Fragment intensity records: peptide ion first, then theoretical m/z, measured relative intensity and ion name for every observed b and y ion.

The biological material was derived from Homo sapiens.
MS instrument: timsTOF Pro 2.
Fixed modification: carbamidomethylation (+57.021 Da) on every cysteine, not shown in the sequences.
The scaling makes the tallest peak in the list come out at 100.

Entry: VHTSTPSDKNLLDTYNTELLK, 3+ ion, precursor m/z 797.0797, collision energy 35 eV
477.238 52 b9 2+
526.262 100 b5
623.315 45 b6
647.344 25 b12 2+
717.414 31 y6
880.477 42 y7
932.489 58 y16 2+
1077.052 58 y19 2+
1096.552 42 y9

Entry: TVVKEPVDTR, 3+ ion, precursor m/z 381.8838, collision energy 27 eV
201.123 82 b2
276.167 73 y2
391.194 100 y3
490.262 52 y4
557.329 61 b5
587.315 50 y5
654.382 53 b6
716.357 57 y6
844.452 59 y7

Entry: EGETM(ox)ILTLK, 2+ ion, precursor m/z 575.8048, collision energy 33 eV
260.197 32 y2
361.245 36 y3
474.329 100 y4
564.197 38 b5
587.413 80 y5
734.448 35 y6
790.365 7 b7
835.496 69 y7
891.413 31 b8

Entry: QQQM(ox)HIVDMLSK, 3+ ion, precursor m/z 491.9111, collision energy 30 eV
234.145 60 y2
347.229 44 y3
385.183 51 b3
441.219 88 b7 2+
471.758 100 y8 2+
478.269 60 y4
545.275 82 y9 2+
593.296 41 y5
669.277 55 b5
673.334 51 y11 2+
692.365 60 y6
782.361 72 b6
805.449 56 y7
881.430 35 b7
942.508 36 y8
996.457 25 b8

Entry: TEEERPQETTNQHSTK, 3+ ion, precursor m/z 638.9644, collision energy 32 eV
231.098 72 b2
472.251 68 y4
600.310 30 y5
713.855 54 y12 2+
714.353 41 y6
778.377 72 y13 2+
834.366 42 b14 2+
842.898 100 y14 2+
907.419 32 y15 2+
916.448 33 y8

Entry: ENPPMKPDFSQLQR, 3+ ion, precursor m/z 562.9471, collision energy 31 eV
544.320 37 y4
673.848 100 y11 2+
722.374 58 y12 2+
778.421 60 y6
990.500 58 y8

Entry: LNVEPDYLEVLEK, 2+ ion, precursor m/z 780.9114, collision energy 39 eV
228.134 61 b2
276.155 68 y2
327.203 42 b3
389.239 40 y3
456.245 84 b4
488.308 58 y4
553.298 100 b5
617.350 53 y5
730.435 33 y6
893.498 38 y7
1105.578 58 y9
1172.583 36 b10
1234.620 46 y10
1333.689 47 y11

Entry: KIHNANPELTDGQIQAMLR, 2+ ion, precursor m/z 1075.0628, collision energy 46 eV
379.245 74 b3
493.288 19 b4
564.325 100 b5
678.368 58 b6
775.421 31 b7
916.503 50 y8
1132.578 54 y10
1245.662 44 y11

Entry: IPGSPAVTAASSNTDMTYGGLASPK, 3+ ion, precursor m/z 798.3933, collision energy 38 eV
244.166 100 y2
331.198 55 y3
355.198 79 b4
402.235 65 y4
572.340 68 y6
622.356 69 b7
629.362 50 y7
723.404 67 b8
792.425 75 y8
794.441 56 b9
865.478 31 b10
893.473 46 y9
952.510 69 b11
1039.542 75 b12
1139.540 75 y11
1153.585 30 b13
1240.588 23 y12

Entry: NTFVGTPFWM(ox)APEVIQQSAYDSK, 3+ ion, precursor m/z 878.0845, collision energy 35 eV
349.172 58 y3
462.235 61 b4
463.714 40 y8 2+
583.272 89 y5
620.304 39 b6
670.304 61 y6
682.838 53 y12 2+
926.421 12 y8
1006.975 44 y17 2+
1039.505 37 y9
1057.499 29 y18 2+
1086.009 89 y19 2+
1135.544 100 y20 2+
1268.577 48 b11
1365.630 82 b12

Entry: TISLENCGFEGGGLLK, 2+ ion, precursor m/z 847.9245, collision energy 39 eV
215.139 78 b2
302.171 78 b3
430.302 70 y4
487.324 68 y5
544.298 78 b5
544.345 56 y6
658.341 46 b6
673.388 60 y7
818.371 50 b7
820.456 41 y8
877.478 73 y9
1037.508 63 y10
1151.504 36 b10
1151.551 100 y11
1265.547 57 b12
1280.594 47 y12
1435.652 88 b14
1480.710 39 y14

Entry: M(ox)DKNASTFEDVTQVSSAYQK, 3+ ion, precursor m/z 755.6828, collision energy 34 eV
275.171 15 y2
438.235 24 y3
455.735 28 y8 2+
505.208 30 b4
506.259 54 y9 2+
509.272 24 y4
520.721 38 b9 2+
576.245 24 b5
578.235 100 b10 2+
596.304 18 y5
627.769 41 b11 2+
663.277 28 b6
678.293 31 b12 2+
683.336 66 y6
742.322 52 b13 2+
751.362 25 y13 2+
764.324 49 b7
782.404 54 y7
791.856 29 b14 2+
835.372 30 b15 2+
910.463 21 y8
911.393 40 b8
914.407 16 b17 2+
1011.511 29 y9
1040.435 14 b9
1059.968 24 b19 2+
1110.579 23 y10
1155.462 18 b10
1225.606 12 y11
1254.531 18 b11
1355.578 16 b12